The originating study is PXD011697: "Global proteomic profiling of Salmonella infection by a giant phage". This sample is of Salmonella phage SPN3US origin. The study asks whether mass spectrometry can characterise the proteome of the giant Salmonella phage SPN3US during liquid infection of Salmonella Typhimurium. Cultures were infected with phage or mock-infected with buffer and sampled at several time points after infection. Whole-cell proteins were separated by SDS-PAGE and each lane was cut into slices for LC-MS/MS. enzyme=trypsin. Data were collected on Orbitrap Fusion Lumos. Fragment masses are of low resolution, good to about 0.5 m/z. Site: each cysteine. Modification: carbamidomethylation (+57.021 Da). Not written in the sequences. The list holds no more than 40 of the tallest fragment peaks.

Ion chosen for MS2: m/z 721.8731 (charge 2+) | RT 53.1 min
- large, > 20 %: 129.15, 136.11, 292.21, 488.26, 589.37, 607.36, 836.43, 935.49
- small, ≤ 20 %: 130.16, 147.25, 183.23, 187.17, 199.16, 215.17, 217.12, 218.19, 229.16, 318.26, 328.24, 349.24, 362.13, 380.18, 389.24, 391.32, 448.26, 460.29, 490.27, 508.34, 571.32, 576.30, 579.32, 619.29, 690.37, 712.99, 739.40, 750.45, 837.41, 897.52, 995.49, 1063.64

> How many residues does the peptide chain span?
The peptide has 13 residues.

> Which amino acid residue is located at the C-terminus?
The residue is lysine (K).

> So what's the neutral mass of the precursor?
Neutral mass = 2 × (m/z − 1.00728) = 1441.732 Da.

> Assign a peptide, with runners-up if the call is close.
ESYKVPYGAVMAK - 99%

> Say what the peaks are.
y8 at 836.43; y1-H2O at 129.15; Y immonium at 136.11; b5 at 607.36; b5-H2O at 589.37; y9 at 935.49; y3 at 349.24; y8 isotope at 837.41; y1 at 147.25; y2 at 218.19; b3-H2O at 362.13; b4 at 508.34; y6 at 576.30; precursor-H2O^2+ at 712.99; y4 at 448.26; b4-H2O at 490.27; a5 at 579.32; b2 at 217.12; b2-H2O at 199.16; b9 at 995.49; y7 at 739.40; y10 at 1063.64; b3 at 380.18

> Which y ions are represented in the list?
y1, y2, y3, y4, y6, y7, y8, y9 and y10.

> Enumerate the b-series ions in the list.
b2, b3, b4, b5 and b9.

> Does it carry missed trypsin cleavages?
1: after K4.

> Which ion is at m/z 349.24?
At m/z 349.24 the ion is y3, which denotes the last 3 residues (MAK), charge 1+.